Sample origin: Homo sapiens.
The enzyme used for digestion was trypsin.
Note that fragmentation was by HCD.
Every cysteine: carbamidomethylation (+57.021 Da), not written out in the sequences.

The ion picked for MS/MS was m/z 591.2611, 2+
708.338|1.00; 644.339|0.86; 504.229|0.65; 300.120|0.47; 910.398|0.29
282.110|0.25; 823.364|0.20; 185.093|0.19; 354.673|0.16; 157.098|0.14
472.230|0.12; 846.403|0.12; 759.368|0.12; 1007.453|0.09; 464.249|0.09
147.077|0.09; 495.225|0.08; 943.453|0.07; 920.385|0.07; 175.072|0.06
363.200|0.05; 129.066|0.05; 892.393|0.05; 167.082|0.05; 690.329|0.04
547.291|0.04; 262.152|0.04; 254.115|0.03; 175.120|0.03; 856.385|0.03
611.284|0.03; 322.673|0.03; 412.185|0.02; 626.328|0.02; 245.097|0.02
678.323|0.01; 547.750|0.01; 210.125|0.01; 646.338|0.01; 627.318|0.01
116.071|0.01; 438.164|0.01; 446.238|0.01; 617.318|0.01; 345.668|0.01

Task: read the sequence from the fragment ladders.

The precursor at m/z 591.2611 with charge 2+ has a neutral mass of 1180.508 Da.

The y-ion series, read from the C-terminus, with a start of 19.018 (water plus a proton):
y1 175.120: +156.102 = R
y2 262.152: +87.032 = S
y3 363.200: +101.048 = T
y4 464.249: +101.049 = T
y5 611.284: +147.035 = M(+15.99)
y6 708.338: +97.054 = P
y7 823.364: +115.026 = D
y8 910.398: +87.034 = S
y9 1007.453: +97.055 = P
Spacing between the final y ion and MH+: 174.06 = a mass that would fit S + S

What the steps support is [174.06 Da]PSDPM[+15.9949]TTSR; they leave the rest open.

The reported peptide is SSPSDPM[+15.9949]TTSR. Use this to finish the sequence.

- SS: calculated 174.064, observed 174.06
The peptide's calculated mass is 1180.503 Da.

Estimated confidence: 0.99
Labelled peaks: 175.120 y1; 262.152 y2; 363.200 y3; 464.249 y4; 611.284 y5; 708.338 y6; 354.673 y6^2; 823.364 y7; 412.185 y7^2; 910.398 y8; 1007.453 y9; 504.229 y9^2; 547.750 y10^2; 175.072 b2; 446.238 y4-H2O; 644.339 y6-CH4SO; 690.329 y6-H2O; 322.673 y6-CH4SO^2; 345.668 y6-H2O^2; 759.368 y7-CH4SO; 846.403 y8-CH4SO; 892.393 y8-H2O; 943.453 y9-CH4SO; 472.230 y9-CH4SO^2; 495.225 y9-H2O^2; 254.115 b3-H2O; 147.077 a2; 157.098 SP-CO internal; 167.082 SP-H2O internal; 185.093 SP internal; 245.097 PM[+15.9949] internal; 282.110 PSD-H2O internal; 300.120 PSD internal